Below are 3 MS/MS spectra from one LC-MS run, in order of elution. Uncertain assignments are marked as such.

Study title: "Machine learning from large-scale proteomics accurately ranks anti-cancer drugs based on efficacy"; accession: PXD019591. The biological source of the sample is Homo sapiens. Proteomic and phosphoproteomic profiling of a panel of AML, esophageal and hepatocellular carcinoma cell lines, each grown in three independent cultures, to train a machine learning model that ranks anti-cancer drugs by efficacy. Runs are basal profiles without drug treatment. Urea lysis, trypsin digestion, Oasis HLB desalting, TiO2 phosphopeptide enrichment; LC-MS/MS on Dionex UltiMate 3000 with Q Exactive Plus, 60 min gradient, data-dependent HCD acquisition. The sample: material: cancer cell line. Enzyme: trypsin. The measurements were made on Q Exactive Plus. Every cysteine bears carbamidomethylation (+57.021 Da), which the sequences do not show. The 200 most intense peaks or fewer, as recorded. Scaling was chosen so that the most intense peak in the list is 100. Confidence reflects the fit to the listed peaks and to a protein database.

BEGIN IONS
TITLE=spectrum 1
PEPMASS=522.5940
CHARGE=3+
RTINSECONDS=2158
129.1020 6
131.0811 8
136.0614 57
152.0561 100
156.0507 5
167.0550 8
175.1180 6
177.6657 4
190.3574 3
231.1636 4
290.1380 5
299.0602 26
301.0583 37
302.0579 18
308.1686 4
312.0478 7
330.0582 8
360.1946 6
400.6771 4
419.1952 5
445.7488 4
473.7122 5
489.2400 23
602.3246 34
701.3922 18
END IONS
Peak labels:
131.08 → a(2)
175.12 → y(1)
360.19 → y(3)
489.24 → y(4)
602.32 → y(5)
701.39 → y(6)
Putative peptide: SASNKS(ph)PLVLEANR - possible; alternatively S(ph)ASNKSPLVLEANR - unlikely; alternatively SAS(ph)NKSPLVLEANR - unlikely
Too few site-determining ions to place the modification firmly.

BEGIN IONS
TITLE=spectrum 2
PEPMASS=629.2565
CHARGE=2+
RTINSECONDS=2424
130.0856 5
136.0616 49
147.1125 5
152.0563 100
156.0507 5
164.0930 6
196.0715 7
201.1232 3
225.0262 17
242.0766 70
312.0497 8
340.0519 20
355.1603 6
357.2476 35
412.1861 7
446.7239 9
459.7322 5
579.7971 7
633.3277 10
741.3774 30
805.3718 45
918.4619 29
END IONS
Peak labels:
130.09 → y(1)-17
147.11 → y(1)
225.03 → b(2)
242.08 → b(3)-98
340.05 → b(3)
355.16 → b(4)-98
357.25 → y(3)
412.19 → b(5)-98
459.73 → y(8)^2
633.33 → y(5)
741.38 → y(7)-64
805.37 → y(7)
918.46 → y(8)
Putative peptide: S(ph)GDLGDM(ox)EPLK - confident

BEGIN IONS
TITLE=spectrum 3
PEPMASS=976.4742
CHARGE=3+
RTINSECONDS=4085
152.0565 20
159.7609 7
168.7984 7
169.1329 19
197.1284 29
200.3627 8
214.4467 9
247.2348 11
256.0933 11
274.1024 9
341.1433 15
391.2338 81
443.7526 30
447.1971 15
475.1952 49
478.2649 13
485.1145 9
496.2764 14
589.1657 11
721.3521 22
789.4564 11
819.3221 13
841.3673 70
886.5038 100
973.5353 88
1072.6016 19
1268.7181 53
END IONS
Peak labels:
169.13 → int. PV-28
197.13 → int. PV
256.09 → b(3)-18
274.10 → b(3)
341.14 → int. PGAD
391.23 → y(3)
443.75 → y(8)^2
475.20 → int. PS(ph)PI
478.26 → y(9)-18^2
496.28 → int. PPTSI
721.35 → b(8)-98
789.46 → y(7)
819.32 → b(8)
886.50 → y(8)
973.54 → y(9)
1072.60 → y(10)
1268.72 → y(12)
Putative peptide: DSAAPS(ph)PIPGADNLSADPVVSPPTSIPFK - probable